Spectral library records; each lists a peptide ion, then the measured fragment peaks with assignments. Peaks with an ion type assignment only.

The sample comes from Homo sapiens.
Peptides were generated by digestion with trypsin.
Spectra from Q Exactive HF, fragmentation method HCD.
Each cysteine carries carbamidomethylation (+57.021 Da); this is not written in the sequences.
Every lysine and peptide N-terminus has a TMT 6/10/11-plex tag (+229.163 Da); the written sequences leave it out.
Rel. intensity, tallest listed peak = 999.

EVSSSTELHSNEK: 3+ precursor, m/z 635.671
1) 110.072 : 999 = immonium H
2) 223.155 : 18 = internal LH-CO
3) 225.098 : 65 = internal HS
4) 230.170 : 418 = intact tag
5) 251.150 : 59 = internal LH
6) 331.218 : 61 = a1
7) 359.213 : 163 = b1
8) 376.276 : 224 = y1
9) 413.224 : 79 = y5-H2O²⁺
10) 422.230 : 73 = y5²⁺
11) 430.286 : 49 = a2
12) 458.281 : 147 = b2
13) 487.308 : 43 = y2-H2O
14) 505.318 : 126 = y2
15) 527.302 : 30 = b3-H2O
16) 545.314 : 101 = b3
17) 602.335 : 39 = y3-NH3
18) 604.350 : 24 = a4
19) 614.334 : 33 = b4-H2O
20) 619.361 : 220 = y3
21) 632.345 : 120 = b4
22) 688.382 : 46 = y4-H2O
23) 689.366 : 26 = y4-NH3
24) 691.382 : 38 = a5
25) 701.366 : 98 = b5-H2O
26) 706.393 : 571 = y4
27) 719.377 : 183 = b5
28) 792.430 : 59 = a6
29) 802.415 : 173 = b6-H2O
30) 820.424 : 208 = b6
31) 825.441 : 39 = y5-H2O
32) 843.452 : 124 = y5
33) 921.472 : 123 = a7
34) 931.457 : 124 = b7-H2O
35) 949.467 : 542 = b7
36) 1034.556 : 45 = a8
37) 1062.551 : 144 = b8
Match confidence: 99%

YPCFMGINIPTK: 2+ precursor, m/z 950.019
1) 120.081 : 81 = immonium F
2) 136.076 : 35 = immonium Y
3) 230.170 : 999 = intact tag
4) 285.156 : 26 = internal GIN
5) 365.239 : 238 = a1
6) 376.276 : 197 = y1
7) 393.234 : 250 = b1
8) 405.159 : 115 = internal PCF
9) 416.196 : 19 = internal MGIN
10) 477.323 : 48 = y2
11) 536.199 : 31 = internal PCFM
12) 556.365 : 20 = y3-H2O
13) 574.377 : 494 = y3
14) 593.222 : 40 = internal PCFMG
15) 622.324 : 26 = a3
16) 650.317 : 53 = b3
17) 687.461 : 62 = y4
18) 706.305 : 29 = internal PCFMGI
19) 769.390 : 60 = a4
20) 797.385 : 58 = b4
21) 801.502 : 40 = y5
22) 928.425 : 33 = b5
23) 971.609 : 25 = y7
24) 985.447 : 92 = b6
25) 1070.538 : 23 = a7
26) 1098.532 : 24 = b7
27) 1212.575 : 66 = b8
Match confidence: 99%